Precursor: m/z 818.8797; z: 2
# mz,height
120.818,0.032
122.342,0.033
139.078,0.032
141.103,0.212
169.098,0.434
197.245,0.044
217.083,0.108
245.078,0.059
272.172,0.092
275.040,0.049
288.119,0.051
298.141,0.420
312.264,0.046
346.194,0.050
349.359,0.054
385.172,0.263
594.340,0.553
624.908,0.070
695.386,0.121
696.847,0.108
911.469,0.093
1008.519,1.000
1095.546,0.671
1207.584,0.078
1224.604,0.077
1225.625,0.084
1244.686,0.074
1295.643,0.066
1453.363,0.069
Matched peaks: 594.34 is y6 | 695.39 is y7 | 911.47 is y9 | 1008.52 is y10 | 1095.55 is y11 | 1224.60 is y12 | 1295.64 is y13 | 696.85 is y14(2+) | 245.08 is b2 | 169.10 is y2-H2O | 1207.58 is y12-NH3 | 217.08 is a2 | 288.12 is int(AES) | 298.14 is int(EPA) | 385.17 is int(PAES)
Potential peptides:
  DEPAESPSETPGPRPA, firm, 99%
PTMs: none
Molecular formula: C68H105N19O28
Theoretical neutral mass: 1635.7376 Da
Intensity explained: 81%
Organism: Homo sapiens
Residues the ladder does not order: D1-E2, S8-E9, P11-A16

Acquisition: The sample originates from Homo sapiens. The data were collected using HCD fragmentation.